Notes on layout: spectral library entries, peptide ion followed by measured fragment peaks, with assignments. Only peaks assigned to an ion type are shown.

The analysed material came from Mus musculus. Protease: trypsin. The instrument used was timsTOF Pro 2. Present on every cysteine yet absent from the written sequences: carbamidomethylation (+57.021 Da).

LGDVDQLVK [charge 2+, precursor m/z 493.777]
286.1357 (4.3) b3 / 357.1740 (5.6) internal DQL / 359.2643 (3.0) y3 / 385.2063 (1.2) b4 /
458.1873 (2.3) internal DVDQ / 470.2956 (1.3) y4-17 / 487.3250 (1.3) y4 / 600.2924 (2.7) a6 /
602.3444 (19.6) y5 / 610.2731 (1.9) b6-18 / 611.2568 (1.4) b6-17 / 628.2899 (7.2) b6 /
701.4202 (13.1) y6 / 723.3623 (2.4) b7-18 / 816.4442 (37.6) y7 / 856.4444 (2.2) y8-17 /
873.4645 (100.0) y8
How sure: very high, 99%